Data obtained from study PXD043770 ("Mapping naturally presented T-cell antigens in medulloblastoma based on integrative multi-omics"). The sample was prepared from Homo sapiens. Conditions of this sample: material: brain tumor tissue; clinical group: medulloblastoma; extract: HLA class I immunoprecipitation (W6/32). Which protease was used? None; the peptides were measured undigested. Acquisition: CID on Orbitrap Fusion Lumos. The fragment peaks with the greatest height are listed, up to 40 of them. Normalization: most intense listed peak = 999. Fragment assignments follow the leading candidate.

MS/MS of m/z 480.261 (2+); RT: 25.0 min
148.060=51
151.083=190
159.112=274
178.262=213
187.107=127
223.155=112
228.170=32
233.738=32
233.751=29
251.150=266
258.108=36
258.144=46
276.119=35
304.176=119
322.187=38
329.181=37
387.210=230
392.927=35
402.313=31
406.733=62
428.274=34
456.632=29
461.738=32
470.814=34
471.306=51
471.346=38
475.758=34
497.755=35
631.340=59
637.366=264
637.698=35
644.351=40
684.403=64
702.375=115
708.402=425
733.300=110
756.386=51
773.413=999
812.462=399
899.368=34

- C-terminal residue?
  E (glutamate).

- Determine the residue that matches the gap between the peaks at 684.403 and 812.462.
  The gap amounts to 128.059; the matching residue is glutamine (Q) at residue mass 128.059.

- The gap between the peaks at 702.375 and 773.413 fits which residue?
  The gap comes to 71.038. The residue that fits is alanine (A), residue mass 71.037.

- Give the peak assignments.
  {"y_1": 148.060, "a_2": 159.112, "b_2": 187.107, "y_2-H2O": 258.108, "b_3": 258.144, "y_2": 276.119, "b_4": 329.181, "y_7++": 387.210, "b_8++": 406.733, "y_5": 631.340, "b_7": 684.403, "y_6": 702.375, "y_7-NH3": 756.386, "y_7": 773.413, "b_8": 812.462}

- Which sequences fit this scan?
  * SVAAKNLQE - almost certain